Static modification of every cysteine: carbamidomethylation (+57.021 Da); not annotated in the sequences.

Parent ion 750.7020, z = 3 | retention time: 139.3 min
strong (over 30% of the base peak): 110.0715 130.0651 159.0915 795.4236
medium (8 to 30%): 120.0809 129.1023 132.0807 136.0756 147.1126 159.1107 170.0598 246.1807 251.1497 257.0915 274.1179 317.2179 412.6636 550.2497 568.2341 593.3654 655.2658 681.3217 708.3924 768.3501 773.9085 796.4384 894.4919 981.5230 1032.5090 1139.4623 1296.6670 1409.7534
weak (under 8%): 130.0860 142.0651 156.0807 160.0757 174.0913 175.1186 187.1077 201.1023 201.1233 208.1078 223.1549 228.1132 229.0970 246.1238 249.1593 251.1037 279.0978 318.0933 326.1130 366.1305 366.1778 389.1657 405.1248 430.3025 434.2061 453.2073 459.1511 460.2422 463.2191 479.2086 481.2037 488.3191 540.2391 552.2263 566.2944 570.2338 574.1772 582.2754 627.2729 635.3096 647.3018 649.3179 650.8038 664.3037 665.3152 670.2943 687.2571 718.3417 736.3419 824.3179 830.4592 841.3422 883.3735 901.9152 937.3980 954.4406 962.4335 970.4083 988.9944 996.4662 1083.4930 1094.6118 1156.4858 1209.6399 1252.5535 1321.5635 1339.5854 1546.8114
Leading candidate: WSSDDIHISDISVSDYIAVK
Probability correct: 0.99
PTMs: none
Chemical formula: C100H152N24O35
Precursor error: -0.5 ppm
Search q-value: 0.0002
Protein's organism: Aedes aegypti
Order not fixed by the main ion series: S3-I6
Matched peaks:
110.0715,immonium H
129.1023,y1-18
130.0860,y1-17
136.0756,immonium Y
147.1126,y1
159.0915,immonium W
159.1107,y3^2+
187.1077,internal SV
201.1233,internal IS
223.1549,internal IH-28
246.1238,a2
246.1807,y2
251.1037,internal DY-28
251.1497,internal IH
274.1179,b2
279.0978,internal DY
317.2179,y3
318.0933,internal SDD
366.1305,internal SDY
366.1778,internal DIH
389.1657,internal SVSD
405.1248,internal SSDD
430.3025,y4
453.2073,internal HISD
463.2191,internal DYIA
481.2037,internal DDIH
593.3654,y5
708.3924,y6
773.9085,y14^2+
795.4236,y7
841.3422,b7
894.4919,y8
981.5230,y9
988.9944,y18^2+
1032.5090,y19^2+
1094.6118,y10
1156.4858,b10
1209.6399,y11
1296.6670,y12
1409.7534,y13
1546.8114,y14

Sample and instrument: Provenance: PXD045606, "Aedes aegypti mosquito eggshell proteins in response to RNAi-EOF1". The sample was taken from Aedes aegypti aegypti. Recorded for this sample: material: eggshell from mature ovarian follicles; extract: 6 M guanidine hydrochloride extraction, gel band; time: 4 days after blood meal. The digesting enzyme was trypsin. Measurements were performed with Q Exactive Plus as the instrument.